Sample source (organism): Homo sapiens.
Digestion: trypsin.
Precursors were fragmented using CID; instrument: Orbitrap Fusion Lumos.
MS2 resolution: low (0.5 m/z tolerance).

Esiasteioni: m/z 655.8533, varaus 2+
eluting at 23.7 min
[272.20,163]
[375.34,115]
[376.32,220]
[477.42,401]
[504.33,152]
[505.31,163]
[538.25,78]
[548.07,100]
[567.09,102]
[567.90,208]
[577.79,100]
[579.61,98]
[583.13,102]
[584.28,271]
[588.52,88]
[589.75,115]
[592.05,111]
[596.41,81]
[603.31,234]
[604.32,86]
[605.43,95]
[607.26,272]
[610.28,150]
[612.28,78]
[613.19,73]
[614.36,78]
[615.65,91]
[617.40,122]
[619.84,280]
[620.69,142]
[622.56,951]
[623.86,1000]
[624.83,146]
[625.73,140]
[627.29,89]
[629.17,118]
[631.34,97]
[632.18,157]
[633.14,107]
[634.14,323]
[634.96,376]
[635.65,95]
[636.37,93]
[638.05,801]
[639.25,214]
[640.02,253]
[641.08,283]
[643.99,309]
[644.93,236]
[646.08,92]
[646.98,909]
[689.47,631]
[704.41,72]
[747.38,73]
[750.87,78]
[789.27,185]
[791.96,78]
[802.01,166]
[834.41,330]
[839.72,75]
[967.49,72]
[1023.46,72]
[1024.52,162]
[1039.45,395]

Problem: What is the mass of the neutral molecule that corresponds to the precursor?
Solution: Subtract 1.00728 from the m/z and multiply the result by 2: 1309.692 Da.

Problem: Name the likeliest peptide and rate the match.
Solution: [TMT6plex]-NYDPDTK[TMT6plex]
Assignment confidence: 95%

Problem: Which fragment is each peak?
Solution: 622.56 -> b3, 646.98 -> precursor-18^2+, 689.47 -> y4, 477.42 -> y2, 834.41 -> b5, 376.32 -> y1, 605.43 -> b3-17, 967.49 -> y6

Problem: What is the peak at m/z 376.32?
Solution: At m/z 376.32 the ion is y1, which denotes the last residue (K), charge 1+.